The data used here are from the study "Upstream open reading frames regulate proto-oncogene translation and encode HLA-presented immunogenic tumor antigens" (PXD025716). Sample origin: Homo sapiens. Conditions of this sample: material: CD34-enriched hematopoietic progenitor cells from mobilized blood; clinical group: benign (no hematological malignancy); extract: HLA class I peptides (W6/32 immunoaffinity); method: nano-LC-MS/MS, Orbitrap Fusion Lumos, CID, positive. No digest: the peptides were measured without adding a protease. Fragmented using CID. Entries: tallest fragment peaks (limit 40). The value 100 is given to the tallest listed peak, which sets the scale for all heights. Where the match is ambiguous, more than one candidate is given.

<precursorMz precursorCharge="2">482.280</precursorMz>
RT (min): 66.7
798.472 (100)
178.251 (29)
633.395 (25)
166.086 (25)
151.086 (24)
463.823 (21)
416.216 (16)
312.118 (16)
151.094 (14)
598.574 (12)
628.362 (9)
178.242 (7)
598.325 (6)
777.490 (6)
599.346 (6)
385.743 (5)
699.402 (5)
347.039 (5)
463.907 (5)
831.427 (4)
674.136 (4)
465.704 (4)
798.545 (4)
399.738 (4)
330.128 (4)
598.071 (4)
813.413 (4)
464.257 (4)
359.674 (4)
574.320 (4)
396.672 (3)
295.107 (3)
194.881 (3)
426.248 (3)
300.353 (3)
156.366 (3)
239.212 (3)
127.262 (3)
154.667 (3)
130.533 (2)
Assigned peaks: y1 (166.086) | y7 (777.490) | b6 (628.362) | b7 (699.402) | b8 (798.472) | b8(2+) (399.738)
Peptide call: GELKISAVF (prob. 0.90); else ADLKSALVF (prob. 0.05)
Another sequence also explains some of the peaks.
PTMs: none; Monoisotopic mass: 962.5437 Da; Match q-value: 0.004; Precursor neutral mass: 962.545 Da